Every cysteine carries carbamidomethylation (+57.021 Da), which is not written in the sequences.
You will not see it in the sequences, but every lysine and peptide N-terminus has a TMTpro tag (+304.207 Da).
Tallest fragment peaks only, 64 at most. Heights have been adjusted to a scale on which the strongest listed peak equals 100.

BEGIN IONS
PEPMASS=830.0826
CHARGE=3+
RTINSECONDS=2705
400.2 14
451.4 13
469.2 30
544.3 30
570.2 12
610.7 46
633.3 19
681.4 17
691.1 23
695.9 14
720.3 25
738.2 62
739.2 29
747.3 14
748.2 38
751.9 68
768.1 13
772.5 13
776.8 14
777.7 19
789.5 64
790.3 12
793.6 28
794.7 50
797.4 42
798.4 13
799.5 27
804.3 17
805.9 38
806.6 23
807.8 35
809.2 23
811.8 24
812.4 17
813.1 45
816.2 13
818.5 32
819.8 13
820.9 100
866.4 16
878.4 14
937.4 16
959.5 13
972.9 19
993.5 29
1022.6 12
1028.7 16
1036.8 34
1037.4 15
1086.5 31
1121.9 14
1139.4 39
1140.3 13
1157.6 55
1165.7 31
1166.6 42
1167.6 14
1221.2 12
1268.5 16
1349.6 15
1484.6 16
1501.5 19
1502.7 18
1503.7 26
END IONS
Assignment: QSLSSADNLESDAQGHQVAAR (0.99)
PTMs: only the fixed ones; Formula: C95[13C]7H167N31[15N]2O39; Calculated monoisotopic mass: 2487.2274 Da; Precursor error: -0.6 ppm; Share of listed intensity explained: 40%; Bonds covered: 15 of 20; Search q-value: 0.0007; Protein: Brefeldin A-inhibited guanine nucleotide-exchange protein 2 (ARFGEF2, Q9Y6D5)
Assignments:
m/z 469.2: y9++
m/z 544.3: y5
m/z 570.2: y11++
m/z 633.3: b3
m/z 681.4: y6
m/z 720.3: b4 or y7-H2O
m/z 738.2: y7
m/z 739.2: y7 isotope
m/z 748.2: y14++
m/z 776.8: b12++
m/z 805.9: y15++
m/z 811.8: b13++
m/z 866.4: y8
m/z 878.4: b6
m/z 937.4: y9
m/z 972.9: b16++
m/z 993.5: b7
m/z 1028.7: y20++
m/z 1036.8: b17++
m/z 1086.5: b18++
m/z 1121.9: b19++
m/z 1139.4: y11
m/z 1140.3: y11 isotope
m/z 1157.6: b20++
m/z 1268.5: y12
m/z 1349.6: b10

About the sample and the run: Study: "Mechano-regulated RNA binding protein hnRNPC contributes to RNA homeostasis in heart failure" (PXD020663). The specimen is from Homo sapiens. The enzyme used for digestion was trypsin. Measured on Orbitrap Fusion Lumos (CID). Fragment m/z values are accurate only to about 0.5.